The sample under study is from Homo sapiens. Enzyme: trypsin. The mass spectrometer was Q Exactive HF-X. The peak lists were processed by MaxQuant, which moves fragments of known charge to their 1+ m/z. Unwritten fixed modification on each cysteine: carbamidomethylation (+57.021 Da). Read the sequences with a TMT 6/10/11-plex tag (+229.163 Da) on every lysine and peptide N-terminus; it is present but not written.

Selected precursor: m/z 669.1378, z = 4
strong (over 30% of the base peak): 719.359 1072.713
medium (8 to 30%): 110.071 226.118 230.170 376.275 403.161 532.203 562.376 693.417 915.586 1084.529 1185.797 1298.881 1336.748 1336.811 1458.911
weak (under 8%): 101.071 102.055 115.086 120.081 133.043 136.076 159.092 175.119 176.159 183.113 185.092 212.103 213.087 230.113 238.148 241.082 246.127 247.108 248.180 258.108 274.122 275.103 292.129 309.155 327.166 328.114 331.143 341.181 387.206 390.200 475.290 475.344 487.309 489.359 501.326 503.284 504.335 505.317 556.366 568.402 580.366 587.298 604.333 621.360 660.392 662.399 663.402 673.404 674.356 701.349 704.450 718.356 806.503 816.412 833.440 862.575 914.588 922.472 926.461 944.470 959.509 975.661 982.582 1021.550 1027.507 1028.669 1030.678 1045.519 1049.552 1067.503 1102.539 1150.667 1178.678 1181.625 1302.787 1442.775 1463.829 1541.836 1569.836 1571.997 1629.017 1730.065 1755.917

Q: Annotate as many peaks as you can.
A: y1 +K = 376.275, y2 +E = 505.317, y3 +K = 862.575, y4 +L = 975.661, y5 +P = 1072.713, y6 +L = 1185.797, y7 +L = 1298.881, y8 +C = 1458.911, y9 +L = 1571.997, y10 +G = 1629.017, y11 +T = 1730.065, b1 +C = 390.200, b2 +I = 503.284, b3 +T = 604.333, b4 +D = 719.359, b5 +P = 816.412, b6 +Q = 944.470, b7 +T = 1045.519, b8 +G = 1102.539, y2-H2O = 487.309, y10-NH3^2 = 806.503, b4-H2O = 701.349, b6-H2O = 926.461, b7-H2O = 1027.507, b8-H2O = 1084.529, a2 = 475.290, int(DP-CO) = 185.092, int(QT-H2O) = 212.103, int(DP) = 213.087, int(PQ) = 226.118, int(QT) = 230.113, int(LC-CO) = 246.127, int(LC) = 274.122, int(PQT-H2O) = 309.155, int(PQT) = 327.166, int(GLC) = 331.143, int(LCL) = 387.206, int(PLK) = 568.402, immonium Q = 101.071, immonium E = 102.055, immonium C(cam) = 133.043, intact tag = 230.170

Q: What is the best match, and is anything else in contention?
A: CITDPQTGLCLLPLKEK (prob. 99%)